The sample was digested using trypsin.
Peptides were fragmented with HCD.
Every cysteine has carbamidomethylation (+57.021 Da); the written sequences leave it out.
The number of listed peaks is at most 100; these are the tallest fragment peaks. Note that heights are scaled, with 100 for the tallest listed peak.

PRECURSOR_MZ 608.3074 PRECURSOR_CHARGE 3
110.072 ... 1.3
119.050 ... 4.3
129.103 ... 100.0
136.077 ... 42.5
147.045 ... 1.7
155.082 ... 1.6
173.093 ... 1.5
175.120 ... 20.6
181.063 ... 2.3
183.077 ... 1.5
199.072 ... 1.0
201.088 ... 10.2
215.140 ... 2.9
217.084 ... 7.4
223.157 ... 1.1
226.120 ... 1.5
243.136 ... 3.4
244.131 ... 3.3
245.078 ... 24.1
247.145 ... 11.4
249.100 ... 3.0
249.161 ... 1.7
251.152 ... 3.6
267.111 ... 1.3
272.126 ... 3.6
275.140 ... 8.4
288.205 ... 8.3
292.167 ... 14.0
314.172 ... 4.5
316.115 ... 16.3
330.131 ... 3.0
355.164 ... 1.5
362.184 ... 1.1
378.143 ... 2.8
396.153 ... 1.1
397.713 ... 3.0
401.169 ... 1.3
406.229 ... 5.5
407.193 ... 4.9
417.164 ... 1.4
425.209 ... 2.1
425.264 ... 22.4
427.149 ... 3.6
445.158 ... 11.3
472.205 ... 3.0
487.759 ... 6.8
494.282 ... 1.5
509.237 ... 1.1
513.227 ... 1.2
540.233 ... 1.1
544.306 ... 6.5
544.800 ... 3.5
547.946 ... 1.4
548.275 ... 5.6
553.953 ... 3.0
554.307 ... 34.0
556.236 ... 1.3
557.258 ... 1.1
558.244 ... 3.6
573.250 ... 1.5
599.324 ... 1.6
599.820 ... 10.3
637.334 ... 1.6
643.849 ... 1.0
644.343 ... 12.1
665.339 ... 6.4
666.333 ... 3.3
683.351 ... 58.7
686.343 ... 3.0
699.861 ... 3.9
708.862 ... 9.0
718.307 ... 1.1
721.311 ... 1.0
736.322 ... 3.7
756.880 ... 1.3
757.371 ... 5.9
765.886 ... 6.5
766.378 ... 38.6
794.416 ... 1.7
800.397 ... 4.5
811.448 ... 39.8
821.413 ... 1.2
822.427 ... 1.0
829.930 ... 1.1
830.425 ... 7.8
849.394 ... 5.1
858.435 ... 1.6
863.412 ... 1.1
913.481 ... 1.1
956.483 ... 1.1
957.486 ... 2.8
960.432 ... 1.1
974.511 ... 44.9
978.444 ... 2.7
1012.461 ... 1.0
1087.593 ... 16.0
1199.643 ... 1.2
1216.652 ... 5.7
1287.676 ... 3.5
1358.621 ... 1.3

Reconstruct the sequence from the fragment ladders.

The precursor's neutral mass is 1821.900 Da, given m/z 608.3074 and charge 3+.

y ladder, read from the C-terminal end, beginning with water plus a proton (19.018):
y1 175.120: +156.102 = R
y2 288.205: +113.085 = L/I
y3 425.264: +137.059 = H
y4 554.307: +129.043 = E
y5 683.351: +129.044 = E
y6 811.448: +128.097 = K
y7 974.511: +163.063 = Y
y8 1087.593: +113.082 = L/I
y9 1216.652: +129.059 = maybe E
y10 1287.676: +71.024 = A
Beyond the last y ion, up to the whole peptide (MH+): 535.23 = residues not identified by this step

b ions: N-terminus first, starting mass one proton (1.007):
b2 292.167: +291.160 = a gap that fits K + Y (order open)
b3 407.193: +115.026 = D
b 736.322: +329.129 = residues not identified by this step
b 849.394: +113.072 = L/I
b 1012.461: +163.067 = Y

Joining the ladders at b 407.193 and y 1287.676: 129.05 = E

Partial sequence: [291.160]DEA[129.059]LYKEEHLR. Leu and Ile weigh the same, so both are written L.

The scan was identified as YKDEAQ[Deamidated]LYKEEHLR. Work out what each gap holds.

YK accounts for the 291.160 gap (calc. 291.158).
Q[Deamidated] accounts for the 129.059 gap (calc. 129.043).
The peptide's calculated mass is 1821.890 Da.

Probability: 99%
Identified fragments: 110.072 immonium H, 136.077 immonium Y, 173.093 int. EA-CO, 175.120 y1, 183.077 int. EA-H2O, 201.088 int. EA, 215.140 int. Q[Deamidated]L-CO, 217.084 int. DE-CO, 223.157 int. HL-CO, 243.136 int. Q[Deamidated]L, 244.131 int. KD, 245.078 int. DE, 249.100 int. EH-H2O, 251.152 int. HL, 267.111 int. EH, 275.140 b2-NH3, 288.205 y2, 292.167 b2, 314.172 int. AQ[Deamidated]L, 316.115 int. DEA, 330.131 int. EAQ[Deamidated], 378.143 int. EEH-H2O, 396.153 int. EEH, 397.713 y6-NH3 2+, 406.229 y6 2+, 407.193 b3, 425.209 b7 2+, 425.264 y3, 445.158 int. DEAQ[Deamidated], 487.759 y7 2+, 509.237 int. EEHL, 544.306 y8 2+, 553.953 y13 3+, 554.307 y4, 599.820 y9-H2O 2+, 644.343 y10 2+, 665.339 y5-H2O, 683.351 y5, 699.861 y11-H2O 2+, 708.862 y11 2+, 718.307 b6-H2O, 736.322 b6, 757.371 y12-H2O 2+, 766.378 y12 2+, 794.416 y6-NH3, 811.448 y6, 821.413 y13-H2O 2+, 830.425 y13 2+, 849.394 b7, 957.486 y7-NH3, 974.511 y7, 1012.461 b8, 1087.593 y8, 1216.652 y9, 1287.676 y10